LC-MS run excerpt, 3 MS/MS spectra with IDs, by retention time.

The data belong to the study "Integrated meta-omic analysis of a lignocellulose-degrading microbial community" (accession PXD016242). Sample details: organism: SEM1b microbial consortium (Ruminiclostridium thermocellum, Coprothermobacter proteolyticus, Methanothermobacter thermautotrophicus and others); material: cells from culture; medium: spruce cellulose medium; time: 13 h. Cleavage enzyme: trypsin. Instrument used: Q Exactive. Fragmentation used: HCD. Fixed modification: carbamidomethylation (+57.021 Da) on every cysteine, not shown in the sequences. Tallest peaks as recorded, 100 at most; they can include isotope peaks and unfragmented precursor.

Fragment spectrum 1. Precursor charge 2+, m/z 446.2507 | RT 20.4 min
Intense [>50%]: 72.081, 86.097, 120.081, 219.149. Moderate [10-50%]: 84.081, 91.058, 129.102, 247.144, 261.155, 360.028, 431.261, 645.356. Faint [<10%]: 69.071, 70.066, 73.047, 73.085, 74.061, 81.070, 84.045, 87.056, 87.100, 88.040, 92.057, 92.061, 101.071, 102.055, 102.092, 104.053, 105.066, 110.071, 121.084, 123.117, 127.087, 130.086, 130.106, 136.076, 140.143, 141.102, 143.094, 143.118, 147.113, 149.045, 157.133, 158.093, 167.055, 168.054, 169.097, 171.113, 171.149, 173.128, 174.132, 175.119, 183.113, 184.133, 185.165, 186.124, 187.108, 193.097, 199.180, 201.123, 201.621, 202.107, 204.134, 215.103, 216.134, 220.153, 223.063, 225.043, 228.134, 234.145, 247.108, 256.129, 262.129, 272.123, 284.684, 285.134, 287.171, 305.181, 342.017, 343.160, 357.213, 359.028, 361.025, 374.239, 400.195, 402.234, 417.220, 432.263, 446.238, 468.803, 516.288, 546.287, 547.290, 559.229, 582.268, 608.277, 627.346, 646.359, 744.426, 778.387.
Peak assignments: 72.081 is immonium V; 73.085 is immonium V 13C; 84.081 is immonium K-NH3; 86.097 is immonium L/I; 87.100 is immonium L/I 13C; 88.040 is immonium D; 120.081 is immonium F; 121.084 is immonium F 13C; 129.102 is y1-H2O; 130.086 is y1-NH3; 130.106 is y1-H2O 13C; 143.118 is int GL-CO; 147.113 is y1; 171.113 is int GL; 186.124 is y2-H2O; 187.108 is y2-NH3; 204.134 is y2; 215.103 is int VD; 216.134 is y5(2+); 219.149 is a2; 220.153 is a2 13C; 228.134 is int GLG; 247.144 is b2; 261.155 is y3; 272.123 is int VDG; 343.160 is int DGLG; 357.213 is y4-NH3; 374.239 is y4; 431.261 is y5; 432.263 is y5 13C; 546.287 is y6; 547.290 is y6 13C; 627.346 is y7-H2O; 645.356 is y7; 646.359 is y7 13C; 744.426 is y8
Sequence: FVVDGLGGK, firm
Formula: C41H66N10O12 | Order not shown by the fragments: none

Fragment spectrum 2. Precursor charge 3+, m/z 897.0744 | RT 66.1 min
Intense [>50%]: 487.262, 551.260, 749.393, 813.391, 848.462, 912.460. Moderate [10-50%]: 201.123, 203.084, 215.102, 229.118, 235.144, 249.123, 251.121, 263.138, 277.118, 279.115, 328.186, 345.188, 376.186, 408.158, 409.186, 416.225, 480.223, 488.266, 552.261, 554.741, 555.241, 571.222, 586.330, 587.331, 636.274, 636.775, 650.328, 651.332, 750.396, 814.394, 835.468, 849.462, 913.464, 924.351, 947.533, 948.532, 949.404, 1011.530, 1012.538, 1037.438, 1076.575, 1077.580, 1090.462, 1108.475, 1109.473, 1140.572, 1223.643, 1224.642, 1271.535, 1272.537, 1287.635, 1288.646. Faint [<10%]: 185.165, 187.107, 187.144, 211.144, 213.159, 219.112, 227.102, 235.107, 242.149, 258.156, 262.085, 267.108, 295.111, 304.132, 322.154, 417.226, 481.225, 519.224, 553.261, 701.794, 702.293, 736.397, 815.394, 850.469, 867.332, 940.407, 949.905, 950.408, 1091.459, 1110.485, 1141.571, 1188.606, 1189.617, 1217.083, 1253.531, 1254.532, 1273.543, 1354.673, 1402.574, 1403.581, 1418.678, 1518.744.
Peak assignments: 203.084 is b2; 242.149 is int GLA; 258.156 is y2-CH4SO; 304.132 is b3; 322.154 is y2; 328.186 is int EVV; 345.188 is y3-CH4SO; 376.186 is int FEV; 408.158 is int MFE; 409.186 is y3; 416.225 is y4-CH4SO; 417.226 is y4-CH4SO 13C; 480.223 is y4; 481.225 is y4 13C; 487.262 is y5-CH4SO; 488.266 is y5-CH4SO 13C; 551.260 is y5; 552.261 is y5 13C; 553.261 is y5 13C2; 571.222 is int YMFE; 586.330 is y6-CH4SO; 587.331 is y6-CH4SO 13C; 650.328 is y6; 651.332 is y6 13C; 749.393 is y7-CH4SO; 750.396 is y7-CH4SO 13C; 813.391 is y7; 814.394 is y7 13C; 815.394 is y7 13C2; 848.462 is y8-CH4SO; 849.462 is y8-CH4SO 13C; 850.469 is y8-CH4SO 13C2; 867.332 is b8; 912.460 is y8; 913.464 is y8 13C; 924.351 is b9; 947.533 is y9-CH4SO; 948.532 is y9-CH4SO 13C; 1011.530 is y9; 1012.538 is y9 13C; 1037.438 is b10; 1076.575 is y10-CH4SO; 1077.580 is y10-CH4SO 13C; 1090.462 is b11-H2O; 1091.459 is b11-H2O 13C; 1108.475 is b11; 1109.473 is b11 13C; 1110.485 is b11 13C2; 1140.572 is y10; 1141.571 is y10 13C; 1223.643 is y11-CH4SO; 1224.642 is y11-CH4SO 13C; 1253.531 is b12-H2O; 1254.532 is b12-H2O 13C; 1271.535 is b12; 1272.537 is b12 13C; 1273.543 is b12 13C2; 1287.635 is y11; 1288.646 is y11 13C; 1354.673 is y12-CH4SO; 1402.574 is b13; 1403.581 is b13 13C; 1418.678 is y12
Sequence: AMTCTSSQGLAYMFEVVYVAASM[Oxidation]R, firm
Formula: C115H181N29O37S4 | Protein match: Pyruvate synthase subunit PorA (porA, F4LRY4) | Position in protein: 76-99 | Order not shown by the fragments: A1-M2, C4-Q8, M23-R24

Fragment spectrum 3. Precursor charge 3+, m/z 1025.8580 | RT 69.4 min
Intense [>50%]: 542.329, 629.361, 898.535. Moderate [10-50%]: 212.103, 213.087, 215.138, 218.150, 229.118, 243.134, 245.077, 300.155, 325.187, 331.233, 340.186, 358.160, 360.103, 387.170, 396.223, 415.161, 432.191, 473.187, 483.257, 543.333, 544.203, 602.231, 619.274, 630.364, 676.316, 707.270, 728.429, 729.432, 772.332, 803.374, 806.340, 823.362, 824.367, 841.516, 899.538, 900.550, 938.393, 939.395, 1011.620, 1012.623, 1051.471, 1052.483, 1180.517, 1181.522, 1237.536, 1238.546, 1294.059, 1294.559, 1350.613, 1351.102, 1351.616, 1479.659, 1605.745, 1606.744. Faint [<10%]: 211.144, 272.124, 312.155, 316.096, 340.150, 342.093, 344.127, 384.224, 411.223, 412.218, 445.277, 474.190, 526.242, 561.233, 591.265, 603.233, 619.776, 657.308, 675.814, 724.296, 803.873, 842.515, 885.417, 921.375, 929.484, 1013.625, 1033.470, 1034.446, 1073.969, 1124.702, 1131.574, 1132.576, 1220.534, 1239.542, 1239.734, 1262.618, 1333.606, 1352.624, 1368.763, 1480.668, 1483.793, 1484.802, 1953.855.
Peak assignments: 212.103 is b2-CH4SO; 215.138 is int IE-CO; 218.150 is y2; 229.118 is int VE; 243.134 is int IE; 245.077 is int DE; 300.155 is int IEG; 316.096 is b3-NH3; 325.187 is int PNL; 331.233 is y3; 340.150 is int DIE-H2O; 342.093 is int DED-H2O; 358.160 is int DIE; 360.103 is int DED; 396.223 is int PNLA; 412.218 is int SPNL; 415.161 is b4-NH3; 432.191 is b4; 445.277 is y4; 473.187 is int IDED; 474.190 is int IDED 13C; 542.329 is y5; 543.333 is y5 13C; 544.203 is b5-NH3; 561.233 is b5; 629.361 is y6; 630.364 is y6 13C; 707.270 is b6-NH3; 724.296 is b6; 728.429 is y7; 729.432 is y7 13C; 806.340 is b7-NH3; 823.362 is b7; 824.367 is b7 13C; 841.516 is y8; 842.515 is y8 13C; 898.535 is y9; 899.538 is y9 13C; 921.375 is b8-NH3; 938.393 is b8; 939.395 is b8 13C; 1011.620 is y10; 1012.623 is y10 13C; 1013.625 is y10 13C2; 1033.470 is b9-H2O; 1034.446 is b9-NH3; 1051.471 is b9; 1052.483 is b9 13C; 1124.702 is y11; 1180.517 is b10; 1181.522 is b10 13C; 1237.536 is b11; 1238.546 is b11 13C; 1239.542 is b11 13C2; 1239.734 is y12; 1333.606 is b12-NH3; 1350.613 is b12; 1351.616 is b12 13C; 1352.624 is b12 13C2; 1368.763 is y13; 1479.659 is b13; 1480.668 is b13 13C; 1483.793 is y14; 1484.802 is y14 13C
Sequence: QM[Oxidation]GVEYVDIEGIEIDEDIIGLVSPNLAK, firm
Formula: C135H219N31O48S | Protein match: Type II secretion system protein E (Cthe_1107, A3DEG0) | Position in protein: 268-295 | Order not shown by the fragments: Q1-V4, A27-K28